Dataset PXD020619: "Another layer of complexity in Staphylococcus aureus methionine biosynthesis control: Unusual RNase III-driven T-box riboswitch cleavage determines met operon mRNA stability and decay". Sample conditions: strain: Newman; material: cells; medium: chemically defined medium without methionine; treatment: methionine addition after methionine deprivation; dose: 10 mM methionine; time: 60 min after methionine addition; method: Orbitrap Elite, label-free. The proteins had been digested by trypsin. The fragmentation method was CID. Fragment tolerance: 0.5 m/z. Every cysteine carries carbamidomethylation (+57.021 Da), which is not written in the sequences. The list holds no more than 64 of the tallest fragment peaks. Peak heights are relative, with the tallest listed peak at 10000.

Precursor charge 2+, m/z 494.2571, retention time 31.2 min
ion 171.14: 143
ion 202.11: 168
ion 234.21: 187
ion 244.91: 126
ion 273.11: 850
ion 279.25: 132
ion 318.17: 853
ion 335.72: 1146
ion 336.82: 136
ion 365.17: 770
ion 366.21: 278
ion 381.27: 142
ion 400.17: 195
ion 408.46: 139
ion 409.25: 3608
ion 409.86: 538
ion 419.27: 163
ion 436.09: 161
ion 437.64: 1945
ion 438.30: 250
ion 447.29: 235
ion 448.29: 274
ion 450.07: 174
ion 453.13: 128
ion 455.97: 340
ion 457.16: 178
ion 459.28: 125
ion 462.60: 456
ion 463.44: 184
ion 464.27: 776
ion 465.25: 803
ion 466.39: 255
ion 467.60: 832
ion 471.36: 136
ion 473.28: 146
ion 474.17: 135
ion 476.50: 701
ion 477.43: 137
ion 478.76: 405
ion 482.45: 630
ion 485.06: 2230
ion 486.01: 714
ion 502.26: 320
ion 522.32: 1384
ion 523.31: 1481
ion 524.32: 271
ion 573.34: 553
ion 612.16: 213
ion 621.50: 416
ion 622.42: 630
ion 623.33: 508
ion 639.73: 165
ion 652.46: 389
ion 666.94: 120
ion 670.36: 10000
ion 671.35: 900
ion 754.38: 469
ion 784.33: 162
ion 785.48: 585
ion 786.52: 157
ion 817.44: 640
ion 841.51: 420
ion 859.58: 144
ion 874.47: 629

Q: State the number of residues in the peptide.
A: Its length is 9 residues.

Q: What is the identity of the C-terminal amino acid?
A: Lysine, K.

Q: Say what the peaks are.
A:
| m/z | ion |
|---|---|
| 365.17 | y3 +MSK |
| 502.26 | y4 +H |
| 573.34 | y5 +A |
| 670.36 | y6 +P |
| 335.72 | y6²⁺ |
| 817.44 | y7 +F |
| 409.25 | y7²⁺ |
| 874.47 | y8 +G |
| 437.64 | y8²⁺ |
| 318.17 | b3 +LGF |
| 623.33 | b6 +PAH |
| 754.38 | b7 +M |
| 841.51 | b8 +S |
| 485.06 | prec-H2O²⁺ |
| 366.21 | y3 isotope |
| 671.35 | y6 isotope |

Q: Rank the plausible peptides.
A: LGFPAHMSK [very high, 99%]

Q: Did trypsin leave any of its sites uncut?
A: No site was missed.